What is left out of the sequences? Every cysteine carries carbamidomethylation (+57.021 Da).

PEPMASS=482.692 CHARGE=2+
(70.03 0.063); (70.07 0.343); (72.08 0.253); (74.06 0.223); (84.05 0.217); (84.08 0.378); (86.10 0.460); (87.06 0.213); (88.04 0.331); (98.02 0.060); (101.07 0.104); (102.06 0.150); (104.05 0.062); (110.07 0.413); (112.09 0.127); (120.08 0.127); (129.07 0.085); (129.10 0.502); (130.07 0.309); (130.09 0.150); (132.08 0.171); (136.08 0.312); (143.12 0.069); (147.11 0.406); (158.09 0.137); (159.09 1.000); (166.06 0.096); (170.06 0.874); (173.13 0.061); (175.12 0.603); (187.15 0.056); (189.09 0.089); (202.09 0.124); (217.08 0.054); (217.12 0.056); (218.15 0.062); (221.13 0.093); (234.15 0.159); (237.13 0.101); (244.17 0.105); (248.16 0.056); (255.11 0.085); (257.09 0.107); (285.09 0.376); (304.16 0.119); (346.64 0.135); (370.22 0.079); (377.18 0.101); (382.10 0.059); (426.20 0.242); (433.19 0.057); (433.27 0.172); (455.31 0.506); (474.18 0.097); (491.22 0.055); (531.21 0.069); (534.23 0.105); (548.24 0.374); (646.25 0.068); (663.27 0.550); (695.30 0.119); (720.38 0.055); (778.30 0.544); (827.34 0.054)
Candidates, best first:
1. WDDGNSDR (0.99)
PTMs: none
Elemental formula: C38H53N13O17
Calculated monoisotopic mass: 963.3682 Da
Explained intensity: 32%
Bonds covered: 6 of 7
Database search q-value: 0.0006
Measured neutral mass: 963.369 Da
Explained peaks:
87.06  N immonium
88.04  D immonium
112.09  R-NH3 immonium
158.09  y1-NH3
159.09  W immonium
175.12  y1
377.18  y3
474.18  precursor-NH3++
491.22  y4
531.21  y5-NH3
548.24  y5
646.25  y6-NH3
663.27  y6
778.30  y7

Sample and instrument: Digestion: trypsin. How were the ions fragmented? By HCD.